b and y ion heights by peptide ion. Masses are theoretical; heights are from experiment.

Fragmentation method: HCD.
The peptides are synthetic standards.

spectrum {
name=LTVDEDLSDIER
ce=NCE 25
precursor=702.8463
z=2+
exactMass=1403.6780
No.	M/Z	Intensity %	Annotation
1	175.12	10	y1
2	215.14	79	b2
3	304.16	12	y2
4	314.21	2	b3
5	417.25	13	y3
6	429.23	20	b4
7	488.73	2	y8++
8	532.27	20	y4
9	546.25	2	y9++
10	558.28	7	b5
11	595.78	30	y10++
12	619.30	66	y5
13	646.30	13	y11++
14	673.30	12	b6
15	732.39	33	y6
16	786.39	4	b7
17	847.42	48	y7
18	976.46	39	y8
19	988.45	2	b9
20	1091.49	100	y9
21	1190.55	71	y10
22	1291.60	11	y11
}

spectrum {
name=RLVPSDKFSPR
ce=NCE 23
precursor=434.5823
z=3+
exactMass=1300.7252
No.	M/Z	Intensity %	Annotation
1	253.64	9	y4++
2	272.17	6	y2
3	317.69	34	y5++
4	359.20	34	y3
5	369.26	50	b3
6	375.20	6	y6++
7	398.74	3	b7++
8	467.24	9	y8++
9	472.27	12	b8++
10	506.27	100	y4
11	515.79	6	b9++
12	553.35	19	b5
13	634.37	6	y5
14	668.37	66	b6
15	749.39	3	y6
16	796.47	9	b7
}

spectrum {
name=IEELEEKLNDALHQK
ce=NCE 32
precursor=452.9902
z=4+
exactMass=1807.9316
No.	M/Z	Intensity %	Annotation
1	147.11	18	y1
2	206.62	12	y3++
3	243.13	100	b2
4	263.16	11	y4++
5	275.17	45	y2
6	298.68	24	y5++
7	356.19	5	y6++
8	372.18	33	b3
9	399.22	1	y10+++
10	412.23	99	y3
11	436.22	13	b7++
12	442.23	1	y11+++
13	469.76	14	y8++
14	479.93	17	y12+++
15	485.26	8	b4
16	512.26	2	b13+++
17	525.31	59	y4
18	533.80	52	y9++
19	554.95	2	b14+++
20	596.35	49	y5
21	598.33	59	y10++
22	607.30	2	b10++
23	614.30	6	b5
24	662.85	68	y11++
25	711.38	50	y6
26	719.39	69	y12++
27	783.91	9	y13++
28	825.42	57	y7
29	938.51	45	y8
30	1066.60	7	y9
31	1195.64	3	y10
}

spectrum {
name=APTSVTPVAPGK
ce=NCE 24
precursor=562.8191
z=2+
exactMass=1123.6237
No.	M/Z	Intensity %	Annotation
1	147.11	2	y1
2	169.10	30	b2
3	204.13	3	y2
4	270.14	27	b3
5	284.68	1	y6++
6	301.19	72	y3
7	357.18	11	b4
8	372.22	16	y4
9	428.25	10	y9++
10	456.25	27	b5
11	471.29	1	y5
12	478.77	10	y10++
13	527.30	100	y11++
14	557.29	24	b6
15	568.35	59	y6
16	669.39	92	y7
17	753.41	8	b8
18	768.46	26	y8
19	824.45	26	b9
20	855.49	38	y9
21	956.54	49	y10
22	978.53	1	b11
23	1053.59	2	y11
}

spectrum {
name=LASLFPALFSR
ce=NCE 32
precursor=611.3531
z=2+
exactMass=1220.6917
No.	M/Z	Intensity %	Annotation
1	175.12	2	y1
2	185.13	15	b2
3	262.15	1	y2
4	272.16	17	b3
5	345.70	10	y6++
6	385.24	2	b4
7	409.22	3	y3
8	419.23	9	y7++
9	522.30	3	y4
10	532.31	1	b5
11	593.34	5	y5
12	690.39	100	y6
13	837.46	36	y7
14	950.55	7	y8
15	1037.58	21	y9
16	1108.61	5	y10
}

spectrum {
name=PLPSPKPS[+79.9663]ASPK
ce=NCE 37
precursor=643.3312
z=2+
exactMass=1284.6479
No.	M/Z	Intensity %	Annotation
1	147.11	27	y1
2	211.14	79	b2
3	244.17	100	y2
4	308.20	8	b3
5	331.20	11	y3
6	395.23	9	b4
7	402.23	16	y4
8	446.22	36	y8++
9	538.26	22	y10++
10	594.80	43	y11++
11	666.29	30	y6
12	891.43	39	y8
13	1075.52	32	y10
}

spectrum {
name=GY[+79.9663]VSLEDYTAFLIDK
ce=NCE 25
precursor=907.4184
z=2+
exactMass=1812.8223
No.	M/Z	Intensity %	Annotation
1	147.11	7	y1
2	262.14	27	y2
3	301.06	100	b2
4	375.22	25	y3
5	400.13	91	b3
6	487.16	39	b4
7	488.31	30	y4
8	600.24	7	b5
9	635.38	17	y5
10	706.41	10	y6
11	729.29	7	b6
12	807.46	25	y7
13	970.52	25	y8
14	1085.55	51	y9
15	1214.59	87	y10
16	1327.68	34	y11
17	1414.71	57	y12
}

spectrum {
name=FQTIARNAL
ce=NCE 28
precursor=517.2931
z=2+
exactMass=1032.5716
No.	M/Z	Intensity %	Annotation
1	132.10	3	y1
2	203.14	2	y2
3	276.13	33	b2
4	377.18	7	b3
5	416.23	1	b7++
6	443.76	2	y8++
7	451.75	2	b8++
8	473.28	4	y4
9	544.32	21	y5
10	657.40	20	y6
11	717.40	2	b6
12	758.45	100	y7
13	831.45	1	b7
14	886.51	4	y8
15	902.48	2	b8
}